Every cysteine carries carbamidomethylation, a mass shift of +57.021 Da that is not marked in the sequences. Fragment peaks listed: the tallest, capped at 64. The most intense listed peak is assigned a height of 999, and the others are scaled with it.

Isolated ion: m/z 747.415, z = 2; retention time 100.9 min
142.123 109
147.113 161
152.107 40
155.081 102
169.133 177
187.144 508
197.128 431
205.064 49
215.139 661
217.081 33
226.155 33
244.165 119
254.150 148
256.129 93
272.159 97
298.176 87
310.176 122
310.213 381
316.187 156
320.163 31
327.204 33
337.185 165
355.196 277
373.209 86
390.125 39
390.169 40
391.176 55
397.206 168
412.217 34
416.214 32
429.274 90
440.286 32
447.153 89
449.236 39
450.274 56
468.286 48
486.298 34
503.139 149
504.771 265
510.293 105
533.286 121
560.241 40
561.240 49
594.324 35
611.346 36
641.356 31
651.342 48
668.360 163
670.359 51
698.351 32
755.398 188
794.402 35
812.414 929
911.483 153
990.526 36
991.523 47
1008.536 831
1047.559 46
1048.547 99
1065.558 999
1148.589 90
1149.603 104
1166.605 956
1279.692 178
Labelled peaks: 1065.56 is y11, 1166.61 is y12, 812.41 is y8, 1008.54 is y10, 215.14 is b2, 187.14 is a2, 197.13 is b2-H2O, 310.21 is b3-H2O, 355.20 is int TGPV, 504.77 is y10^2+, 755.40 is y7, 1279.69 is y13, 397.21 is y3, 668.36 is y6, 147.11 is y1, 316.19 is int TIT, 911.48 is y9, 254.15 is int GPV, 310.18 is y2, 533.29 is y11^2+, 510.29 is y4, 155.08 is int GP, 272.16 is int ITG, 256.13 is int TGP, 429.27 is b4, 1148.59 is y12-H2O, 298.18 is int TIT-H2O, 373.21 is int TITG, 468.29 is b5-H2O, 651.34 is y6-NH3, 1047.56 is y11-H2O, 611.35 is y5, 990.53 is y10-H2O, 794.40 is y8-H2O, 486.30 is b5
Putative IDs:
1. LTITGPVGSGTLSYK (0.99)
Modified residues: none; Calculated monoisotopic mass: 1492.8137 Da; Bonds covered: 13 of 14; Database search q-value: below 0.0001; Organism: Bdellovibrio bacteriovorus

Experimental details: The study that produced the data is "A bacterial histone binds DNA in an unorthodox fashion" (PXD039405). Experimental condition: organism: Bdellovibrio bacteriovorus; material: cells; extract: whole cell extract; method: Q Exactive, HCD, 120 min gradient. For digestion, trypsin was used. Fragment ions were generated by HCD.